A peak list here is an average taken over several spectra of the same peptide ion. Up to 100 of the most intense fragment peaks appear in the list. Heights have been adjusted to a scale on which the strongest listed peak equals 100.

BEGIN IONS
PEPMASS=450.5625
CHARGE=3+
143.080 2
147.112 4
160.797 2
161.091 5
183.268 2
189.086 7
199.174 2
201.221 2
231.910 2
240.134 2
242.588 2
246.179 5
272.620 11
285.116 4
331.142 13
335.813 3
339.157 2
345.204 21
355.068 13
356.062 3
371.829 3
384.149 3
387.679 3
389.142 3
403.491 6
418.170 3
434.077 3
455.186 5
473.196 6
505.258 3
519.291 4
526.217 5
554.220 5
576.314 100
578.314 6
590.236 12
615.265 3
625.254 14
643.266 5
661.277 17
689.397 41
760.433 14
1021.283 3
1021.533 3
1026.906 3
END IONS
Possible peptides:
* STS(fo)GGTAALGC(cam)LVK (50%)
* STSGGT(fo)AALGC(cam)LVK (40%)
* ST(fo)SGGTAALGC(cam)LVK (5%)
Localization is not certain.
Fragment annotation (best match): AA internal at 143.080; y1 at 147.112; a2 at 161.091; b2 at 189.086; y2 at 246.179; LGC(cam) internal at 331.142; y6^2 at 345.204; y4 at 519.291; y5 at 576.314; b7 at 590.236; b8-18 at 643.266; b8 at 661.277; y6 at 689.397; y7 at 760.433

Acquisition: Peptides were fragmented with HCD.